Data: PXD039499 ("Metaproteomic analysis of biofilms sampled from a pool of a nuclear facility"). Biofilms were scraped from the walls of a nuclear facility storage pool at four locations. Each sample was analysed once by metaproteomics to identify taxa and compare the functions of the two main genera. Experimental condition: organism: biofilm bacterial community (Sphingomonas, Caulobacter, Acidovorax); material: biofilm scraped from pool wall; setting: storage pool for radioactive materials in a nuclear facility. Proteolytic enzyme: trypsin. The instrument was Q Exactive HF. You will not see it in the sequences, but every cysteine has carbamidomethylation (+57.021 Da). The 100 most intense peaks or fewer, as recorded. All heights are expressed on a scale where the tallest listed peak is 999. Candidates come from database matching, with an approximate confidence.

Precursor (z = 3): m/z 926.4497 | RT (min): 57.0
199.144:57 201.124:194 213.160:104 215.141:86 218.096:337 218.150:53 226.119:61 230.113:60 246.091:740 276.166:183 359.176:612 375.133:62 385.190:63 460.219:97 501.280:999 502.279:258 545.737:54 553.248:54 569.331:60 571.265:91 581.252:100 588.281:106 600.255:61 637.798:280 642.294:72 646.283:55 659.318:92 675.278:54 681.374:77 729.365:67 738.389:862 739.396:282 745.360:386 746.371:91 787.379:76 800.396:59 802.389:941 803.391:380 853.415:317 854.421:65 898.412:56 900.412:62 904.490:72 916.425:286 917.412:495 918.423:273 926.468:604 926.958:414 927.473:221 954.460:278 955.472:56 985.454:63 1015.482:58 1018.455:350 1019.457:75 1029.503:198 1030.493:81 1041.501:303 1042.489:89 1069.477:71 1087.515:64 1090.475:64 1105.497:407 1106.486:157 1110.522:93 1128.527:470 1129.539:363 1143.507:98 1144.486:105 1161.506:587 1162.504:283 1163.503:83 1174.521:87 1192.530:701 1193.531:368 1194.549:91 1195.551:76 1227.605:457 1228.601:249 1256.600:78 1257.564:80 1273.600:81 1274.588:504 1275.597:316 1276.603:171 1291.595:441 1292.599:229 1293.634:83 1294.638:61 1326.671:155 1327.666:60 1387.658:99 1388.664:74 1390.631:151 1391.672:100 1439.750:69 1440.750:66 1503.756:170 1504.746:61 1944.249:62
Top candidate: NMITGAAQMDGAILVVSSTDGPM[Oxidation]PQTR [99%]
Modifications: oxidation on M23
Elemental formula: C114H193N33O41S3
Calculated monoisotopic mass: 2776.3194 Da
Precursor error: +2.8 ppm
Explained intensity: 80%
Measured neutral mass: 2776.327 Da
Order not shown by the fragments: N1-M2, G5-A6, M9-G11, P22-M23, P24-Q25, T26-R27
What each peak is: 276.166: y2, 501.280: y4, 745.360: y6, 802.389: y7, 917.412: y8, 1018.455: y9, 1105.497: y10, 553.248: y10^2+, 1192.530: y11, 1291.595: y12, 1503.756: y14, 246.091: b2, 359.176: b3, 460.219: b4, 588.281: b6, 659.318: b7, 787.379: b8, 1090.475: b11, 1161.506: b12, 1274.588: b13, 1387.658: b14, 738.389: y7-CH4SO, 853.415: y8-CH4SO, 954.460: y9-CH4SO, 1041.501: y10-CH4SO, 1128.527: y11-CH4SO, 1174.521: y11-H2O, 1227.605: y12-CH4SO, 1273.600: y12-H2O, 637.798: y12-NH3^2+, 1326.671: y13-CH4SO, 1439.750: y14-CH4SO, 800.396: y15-NH3^2+, 571.265: b6-NH3, 642.294: b7-NH3, 900.412: b9-H2O, 1143.507: b12-H2O, 1144.486: b12-NH3, 1257.564: b13-NH3, 218.096: a2, 199.144: int. VV, 213.160: int. LV, 215.141: int. IT, 226.119: int. PQ, 230.113: int. QT, 375.133: int. QMD, 502.279: y4 13C, 739.396: y7-CH4SO 13C, 803.391: y7 13C, 854.421: y8-CH4SO 13C, 918.423: y8 13C, 955.472: y9-CH4SO 13C, 1019.457: y9 13C, 1129.539: y11-CH4SO 13C, 1162.504: b12 13C, 1163.503: b12 13C2, 1193.531: y11 13C, 1228.601: y12-CH4SO 13C, 1275.597: b13 13C, 1276.603: b13 13C2, 1292.599: y12 13C, 1327.666: y13-CH4SO 13C, 1388.664: b14 13C, 1440.750: y14-CH4SO 13C